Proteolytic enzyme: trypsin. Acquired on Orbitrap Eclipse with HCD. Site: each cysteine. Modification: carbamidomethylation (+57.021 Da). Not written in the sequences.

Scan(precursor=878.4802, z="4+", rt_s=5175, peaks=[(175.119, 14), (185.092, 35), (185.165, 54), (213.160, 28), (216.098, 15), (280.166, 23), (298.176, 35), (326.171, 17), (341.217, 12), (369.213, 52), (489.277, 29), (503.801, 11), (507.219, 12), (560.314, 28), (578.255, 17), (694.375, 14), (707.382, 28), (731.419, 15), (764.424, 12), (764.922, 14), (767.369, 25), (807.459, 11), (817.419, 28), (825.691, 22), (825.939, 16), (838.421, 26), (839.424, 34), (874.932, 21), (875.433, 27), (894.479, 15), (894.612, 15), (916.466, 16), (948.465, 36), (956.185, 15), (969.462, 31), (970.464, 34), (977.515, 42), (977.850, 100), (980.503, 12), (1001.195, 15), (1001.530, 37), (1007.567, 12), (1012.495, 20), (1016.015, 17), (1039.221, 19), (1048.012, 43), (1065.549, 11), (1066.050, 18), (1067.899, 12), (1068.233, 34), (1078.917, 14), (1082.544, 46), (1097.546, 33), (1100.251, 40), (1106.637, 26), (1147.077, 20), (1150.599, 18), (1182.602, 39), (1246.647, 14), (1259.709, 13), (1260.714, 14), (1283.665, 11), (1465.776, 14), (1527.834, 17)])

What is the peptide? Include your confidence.
- VLPSIAPEVLKAVVAQFDAGELITQREM[Oxidation]VSQR (prob. 99%)

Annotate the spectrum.
y1 175.119
a2 185.165
b2 213.160
LPS-H2O internal 280.166
LPS internal 298.176
PEV internal 326.171
AVVA internal 341.217
PSIA internal 369.213
y4 489.277
b8 807.459
y14^2+ 817.419
y15^2+ 874.932
y15^2+ M+1 875.433
y16-CH4SO^2+ 916.466
y16^2+ 948.465
y26^3+ 977.515
y26^3+ M+1 977.850
y27^3+ 1001.195
y27^3+ M+1 1001.530
y17^2+ 1012.495
y18-CH4SO^2+ 1016.015
y18^2+ 1048.012
y19-CH4SO^2+ 1065.549
y19-CH4SO^2+ M+1 1066.050
y29^3+ 1067.899
y29^3+ M+1 1068.233
y19^2+ 1097.546
y30^3+ 1100.251
y20^2+ 1147.077
y21-CH4SO^2+ 1150.599
y21^2+ 1182.602
y22^2+ 1246.647
y26^2+ 1465.776